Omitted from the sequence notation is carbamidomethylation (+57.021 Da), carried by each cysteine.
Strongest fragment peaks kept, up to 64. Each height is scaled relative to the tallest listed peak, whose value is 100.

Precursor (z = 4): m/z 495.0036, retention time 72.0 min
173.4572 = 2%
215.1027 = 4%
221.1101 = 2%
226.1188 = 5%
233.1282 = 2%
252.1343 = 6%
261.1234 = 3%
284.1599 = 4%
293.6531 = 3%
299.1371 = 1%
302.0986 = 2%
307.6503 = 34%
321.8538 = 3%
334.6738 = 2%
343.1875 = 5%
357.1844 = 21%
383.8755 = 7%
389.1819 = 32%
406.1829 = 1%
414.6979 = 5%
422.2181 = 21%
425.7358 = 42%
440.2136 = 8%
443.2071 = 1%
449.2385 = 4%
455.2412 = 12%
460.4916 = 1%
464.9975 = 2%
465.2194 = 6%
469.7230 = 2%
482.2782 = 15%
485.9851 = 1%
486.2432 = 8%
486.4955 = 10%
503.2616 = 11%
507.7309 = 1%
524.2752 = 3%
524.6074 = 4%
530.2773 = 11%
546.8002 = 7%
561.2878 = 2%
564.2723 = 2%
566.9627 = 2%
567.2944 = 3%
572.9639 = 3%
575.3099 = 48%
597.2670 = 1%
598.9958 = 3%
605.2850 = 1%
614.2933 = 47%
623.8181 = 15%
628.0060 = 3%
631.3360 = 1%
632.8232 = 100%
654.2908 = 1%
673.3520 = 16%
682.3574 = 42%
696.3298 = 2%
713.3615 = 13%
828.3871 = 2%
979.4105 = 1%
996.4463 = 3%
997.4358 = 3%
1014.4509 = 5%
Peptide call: PYQPQVDGEIPLHRGDR (firm, 99%)
Modified residues: none | Calculated monoisotopic mass: 1975.9864 Da | Explained intensity: 74% | Organism: Mus musculus | Observed mass: 1975.985 Da | Stretches of unproven order: P1-Y2, P4-Q5, P11-R17
Fragment ions: y7^2+ at 425.7358, y7^3+ at 284.1599, y8^2+ +I at 482.2782, y8^3+ at 321.8538, y9^2+ +E at 546.8002, y10^2+ +G at 575.3099, y10^3+ at 383.8755, y11^2+ +D at 632.8232, y11^3+ at 422.2181, y12^2+ +V at 682.3574, y12^3+ at 455.2412, y14^3+ +PQ at 530.2773, y15^3+ +Q at 572.9639, b2 +PY at 261.1234, b3 +Q at 389.1819, b5 +PQ at 614.2933, b6 +V at 713.3615, b7 +D at 828.3871, b9 +GE at 1014.4509, y11-H2O^2+ at 623.8181, y12-H2O^2+ at 673.3520, b5-NH3 at 597.2670, b6-NH3 at 696.3298, b9-H2O at 996.4463, a2 at 233.1282, internal VD at 215.1027, internal QP at 226.1188, internal DGE at 302.0986, internal PQVD at 440.2136

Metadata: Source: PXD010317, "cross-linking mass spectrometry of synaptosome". This sample is of Mus musculus origin. Recorded for this sample: run type: fraction series; strain: C57BL/6; material: hippocampus; extract: synaptosome fraction; treatment: DSSO cross-linking; fraction: SCX fraction 19. Peptides were generated by digestion with trypsin. The instrument in this experiment was LTQ Orbitrap Elite; ions were fragmented by CID.